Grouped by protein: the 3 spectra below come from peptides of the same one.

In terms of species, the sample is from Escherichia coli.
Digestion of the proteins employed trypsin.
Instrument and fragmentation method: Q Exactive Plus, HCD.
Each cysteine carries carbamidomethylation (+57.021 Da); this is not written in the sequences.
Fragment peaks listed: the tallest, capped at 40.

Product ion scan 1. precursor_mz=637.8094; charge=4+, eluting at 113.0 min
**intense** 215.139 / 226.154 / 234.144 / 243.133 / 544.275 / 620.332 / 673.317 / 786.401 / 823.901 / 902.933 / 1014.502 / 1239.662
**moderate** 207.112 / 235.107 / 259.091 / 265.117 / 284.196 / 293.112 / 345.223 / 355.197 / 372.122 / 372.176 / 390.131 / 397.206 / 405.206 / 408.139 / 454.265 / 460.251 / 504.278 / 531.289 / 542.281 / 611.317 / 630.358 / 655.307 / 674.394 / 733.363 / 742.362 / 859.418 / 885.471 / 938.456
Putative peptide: GLIEEMASAYEDPKEVIEFYSK - 99%
Identified fragments: 234.144 -> y2, 397.206 -> y3, 544.275 -> y4, 786.401 -> y6, 885.471 -> y7, 1014.502 -> y8, 1239.662 -> y10, 620.332 -> y10^2, 742.362 -> y12^2, 823.901 -> y13^2, 859.418 -> y14^2, 902.933 -> y15^2, 284.196 -> b3, 542.281 -> b5, 673.317 -> b6, 938.456 -> b17^2, 733.363 -> y12-H2O^2, 655.307 -> b6-H2O, 207.112 -> int. AY-CO, 215.139 -> int. IE-CO, 226.154 -> int. PK, 235.107 -> int. AY, 243.133 -> int. IE, 259.091 -> int. EE, 265.117 -> int. YE-CO, 293.112 -> int. YE, 355.197 -> int. PKE, 372.122 -> int. EEM-H2O, 372.176 -> int. IEE, 390.131 -> int. EEM, 408.139 -> int. YED, 454.265 -> int. PKEV

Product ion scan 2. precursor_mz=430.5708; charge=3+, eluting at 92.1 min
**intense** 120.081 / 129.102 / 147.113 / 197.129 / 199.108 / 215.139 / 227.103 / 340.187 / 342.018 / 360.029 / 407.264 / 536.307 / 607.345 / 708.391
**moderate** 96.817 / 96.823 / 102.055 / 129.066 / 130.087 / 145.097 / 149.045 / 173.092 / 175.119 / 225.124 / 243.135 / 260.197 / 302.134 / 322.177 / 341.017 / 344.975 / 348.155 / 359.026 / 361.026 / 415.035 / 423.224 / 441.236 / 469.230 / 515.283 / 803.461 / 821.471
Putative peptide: ELPELTAEFIK - 99%
Identified fragments: 147.113 -> y1, 260.197 -> y2, 407.264 -> y3, 536.307 -> y4, 607.345 -> y5, 708.391 -> y6, 821.471 -> y7, 243.135 -> b2, 340.187 -> b3, 469.230 -> b4, 129.102 -> y1-H2O, 130.087 -> y1-NH3, 803.461 -> y7-H2O, 515.283 -> y9-H2O^2, 225.124 -> b2-H2O, 322.177 -> b3-H2O, 102.055 -> a1, 215.139 -> a2, 441.236 -> a4, 145.097 -> int. TA-CO, 173.092 -> int. TA, 199.108 -> int. PE-CO, 227.103 -> int. PE, 302.134 -> int. TAE, 348.155 -> int. AEF, 120.081 -> imm(F)

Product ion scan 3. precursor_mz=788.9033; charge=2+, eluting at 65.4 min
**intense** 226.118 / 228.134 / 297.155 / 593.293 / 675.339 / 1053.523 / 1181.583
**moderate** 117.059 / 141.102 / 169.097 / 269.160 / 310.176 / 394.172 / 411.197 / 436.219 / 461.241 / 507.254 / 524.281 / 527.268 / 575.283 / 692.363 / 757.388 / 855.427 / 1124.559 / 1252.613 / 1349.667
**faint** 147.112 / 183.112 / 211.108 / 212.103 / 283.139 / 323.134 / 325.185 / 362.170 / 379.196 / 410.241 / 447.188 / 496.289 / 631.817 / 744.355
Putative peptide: INPAGAPTYVPGEYK - 99%
Identified fragments: 147.112 -> y1, 310.176 -> y2, 593.293 -> y5, 692.363 -> y6, 855.427 -> y7, 1053.523 -> y9, 527.268 -> y9^2, 1124.559 -> y10, 1181.583 -> y11, 1252.613 -> y12, 1349.667 -> y13, 675.339 -> y13^2, 228.134 -> b2, 325.185 -> b3, 524.281 -> b6, 575.283 -> y5-H2O, 211.108 -> b2-NH3, 379.196 -> b4-NH3, 436.219 -> b5-NH3, 507.254 -> b6-NH3, 496.289 -> a6, 141.102 -> int. PA-CO, 169.097 -> int. PA, 212.103 -> int. NP, 226.118 -> int. PAG, 283.139 -> int. NPA, 297.155 -> int. PAGA, 362.170 -> int. PTY, 447.188 -> int. PGEY, 461.241 -> int. PTYV

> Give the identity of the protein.
Trigger factor (tig, P0A851).

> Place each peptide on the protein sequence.
INPAGAPTYVPGEYK (84-98), ELPELTAEFIK (244-254), GLIEEMASAYEDPKEVIEFYSK (369-390).

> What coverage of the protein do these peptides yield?
In residues: 48 of 432, or 11%.